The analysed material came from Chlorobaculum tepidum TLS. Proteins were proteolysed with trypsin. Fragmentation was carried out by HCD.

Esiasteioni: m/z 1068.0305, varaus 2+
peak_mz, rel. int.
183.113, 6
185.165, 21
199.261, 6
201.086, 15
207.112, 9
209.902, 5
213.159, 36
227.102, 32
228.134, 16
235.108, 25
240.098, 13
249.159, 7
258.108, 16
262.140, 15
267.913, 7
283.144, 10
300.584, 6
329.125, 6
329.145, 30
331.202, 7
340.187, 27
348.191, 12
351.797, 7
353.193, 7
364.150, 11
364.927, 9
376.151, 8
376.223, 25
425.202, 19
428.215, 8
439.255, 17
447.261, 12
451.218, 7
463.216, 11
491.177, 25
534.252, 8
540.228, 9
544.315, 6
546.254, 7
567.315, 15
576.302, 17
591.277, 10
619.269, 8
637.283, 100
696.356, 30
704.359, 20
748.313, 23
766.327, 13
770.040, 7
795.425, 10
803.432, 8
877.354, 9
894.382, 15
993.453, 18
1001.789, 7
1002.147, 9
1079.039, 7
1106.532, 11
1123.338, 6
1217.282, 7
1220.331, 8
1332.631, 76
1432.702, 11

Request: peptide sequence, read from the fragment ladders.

The 2+ precursor ion, m/z 1068.0305, has neutral mass 2134.046 Da.

y series, read from the C-terminus, starting from water plus a proton (19.018):
y2 262.140: +243.122 = a gap that may be D + K, or R + S (this step gives no order)
y3 425.202: +163.062 = Y
y4 540.228: +115.026 = D
y5 637.283: +97.055 = P
y6 766.327: +129.044 = E
y7 894.382: +128.055 = Q
y8 993.453: +99.071 = V
y9 1106.532: +113.079 = L/I
y11 1332.631: +226.099 = a gap that may be E + P (this step gives no order)
Last y -> MH+ (whole peptide): 802.42 = an unassigned stretch

b ladder from the N-terminus, baseline proton = 1.007:
b2 213.159: +212.152 = a gap that may be L/I + V (this step gives no order)
b3 376.223: +163.064 = Y
b4 447.261: +71.038 = A
b5 576.302: +129.041 = E
b6 704.359: +128.057 = Q
b7 803.432: +99.073 = V

What the steps support is [gap 212.152]YAEQV[gap 226.099]LVQEPDY[gap 243.122]; they leave the rest open. I and L are not distinguished.

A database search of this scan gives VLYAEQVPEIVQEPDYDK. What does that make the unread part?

The gap of 212.152 is VL, calculated 212.152.
The gap of 226.099 is PE, calculated 226.095.
The gap of 243.122 is DK, calculated 243.122.
The whole peptide comes to 2134.047 Da, against 2134.046 measured.

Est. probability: 99%
Assigned peaks:
a2 185.165
AE internal 201.086
YA-28 internal 207.112
b2 213.159
PE internal 227.102
QV internal 228.134
YA internal 235.108
EQ-18 internal 240.098
EQ internal 258.108
y2 262.140
AEQ internal 329.145
PEI internal 340.187
LYA internal 348.191
YAE internal 364.150
PDY internal 376.151
b3 376.223
y3 425.202
AEQV internal 428.215
VPEI internal 439.255
b4 447.261
PDYD internal 491.177
y4 540.228
PEIVQ internal 567.315
b5 576.302
y5-18 619.269
y5 637.283
PEIVQE internal 696.356
b6 704.359
y6-18 748.313
y6 766.327
b7 803.432
y7-17 877.354
y7 894.382
y8 993.453
y9 1106.532
y11 1332.631